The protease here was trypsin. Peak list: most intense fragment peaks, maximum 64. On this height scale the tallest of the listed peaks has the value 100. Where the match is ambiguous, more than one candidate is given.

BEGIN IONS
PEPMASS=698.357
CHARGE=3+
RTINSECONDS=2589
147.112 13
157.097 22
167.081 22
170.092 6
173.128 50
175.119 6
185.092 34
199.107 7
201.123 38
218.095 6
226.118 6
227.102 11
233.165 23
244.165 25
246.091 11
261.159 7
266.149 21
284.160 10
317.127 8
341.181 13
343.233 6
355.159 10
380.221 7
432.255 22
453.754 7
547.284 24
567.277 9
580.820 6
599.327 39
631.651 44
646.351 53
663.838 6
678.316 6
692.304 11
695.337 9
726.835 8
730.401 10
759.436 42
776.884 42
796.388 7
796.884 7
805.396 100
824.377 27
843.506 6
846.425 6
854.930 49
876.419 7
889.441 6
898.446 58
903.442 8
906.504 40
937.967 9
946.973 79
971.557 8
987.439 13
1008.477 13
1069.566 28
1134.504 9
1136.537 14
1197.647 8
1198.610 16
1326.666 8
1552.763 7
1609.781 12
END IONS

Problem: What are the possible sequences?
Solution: VTPSVGPEQEYFIVDREK
Confidence: high, 99%

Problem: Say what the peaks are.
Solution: y1 at 147.112; internal VG at 157.097; internal PS-H2O at 167.081; a2 at 173.128; internal PS at 185.092; internal TP at 199.107; b2 at 201.123; internal PE at 227.102; internal FI-CO at 233.165; internal FI at 261.159; internal PSV-H2O at 266.149; internal PSV at 284.160; internal PSVG at 341.181; internal PEQ at 355.159; y6 2+ at 380.221; y3 at 432.255; y7 2+ at 453.754; y4 at 547.284; internal PSVGPE at 567.277; y16 3+ at 631.651; y5 at 646.351; y10 2+ at 663.838; y6 at 759.436; y12 2+ at 776.884; y13-H2O 2+ at 796.388; y13-NH3 2+ at 796.884; y13 2+ at 805.396; y14 2+ at 854.930; y15-H2O 2+ at 889.441; y15 2+ at 898.446; y7 at 906.504; y16-H2O 2+ at 937.967; y16 2+ at 946.973; y8 at 1069.566; y9 at 1198.610; y10 at 1326.666; y12 at 1552.763; y13 at 1609.781